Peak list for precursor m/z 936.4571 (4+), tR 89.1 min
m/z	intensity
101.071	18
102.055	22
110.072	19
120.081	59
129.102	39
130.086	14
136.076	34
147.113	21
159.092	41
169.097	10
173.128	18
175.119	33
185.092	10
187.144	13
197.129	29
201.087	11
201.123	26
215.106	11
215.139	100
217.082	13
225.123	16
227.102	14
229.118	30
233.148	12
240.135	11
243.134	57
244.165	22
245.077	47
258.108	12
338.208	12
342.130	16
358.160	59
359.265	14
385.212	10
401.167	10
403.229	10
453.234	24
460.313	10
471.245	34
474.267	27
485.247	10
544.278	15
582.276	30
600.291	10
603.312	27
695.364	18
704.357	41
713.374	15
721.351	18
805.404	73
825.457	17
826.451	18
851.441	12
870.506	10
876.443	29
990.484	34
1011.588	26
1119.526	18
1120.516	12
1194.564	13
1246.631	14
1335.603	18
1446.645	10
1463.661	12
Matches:
1) ELLDELIAEAEKPDQEKDIVQSEENATTEALDR picked at isotope +1 - 75%
Precursor neutral mass: 3741.799 Da (M+1 peak)
Ions assigned:
101.071	18	immonium Q
102.055	22	a1+
110.072	19	unknown
120.081	59	unknown
129.102	39	unknown
130.086	14	unknown
136.076	34	unknown
147.113	21	unknown
159.092	41	unknown
169.097	10	unknown
173.128	18	unknown
175.119	33	y1+
185.092	10	unknown
187.144	13	unknown
197.129	29	unknown
201.087	11	int. AE
201.123	26	int. LD-CO
215.106	11	unknown
215.139	100	a2+
217.082	13	int. SE
225.123	16	b2-H2O+
227.102	14	unknown
229.118	30	int. LD
233.148	12	unknown
240.135	11	unknown
243.134	57	b2+
244.165	22	unknown
245.077	47	int. DE
258.108	12	int. QE
338.208	12	b3-H2O+
342.130	16	unknown
358.160	59	int. LDE
359.265	14	unknown
385.212	10	unknown
401.167	10	int. AEAE
403.229	10	y3+
453.234	24	b4-H2O+
460.313	10	unknown
471.245	34	b4+
474.267	27	y4+
485.247	10	unknown
544.278	15	unknown
582.276	30	b5-H2O+
600.291	10	b5+
603.312	27	y5+
695.364	18	b6-H2O+
704.357	41	y6+
713.374	15	b6+
721.351	18	unknown
805.404	73	y7+
825.457	17	unknown
826.451	18	b7+
851.441	12	unknown
870.506	10	unknown
876.443	29	y8+
990.484	34	y9+
1011.588	26	unknown
1119.526	18	y10+
1120.516	12	unknown
1194.564	13	y21++
1246.631	14	unknown
1335.603	18	y12+
1446.645	10	y13-NH3+
1463.661	12	y13+

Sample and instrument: The specimen is from Drosophila melanogaster. Protease: trypsin. For these measurements the instrument was Q Exactive and fragmentation was done by HCD.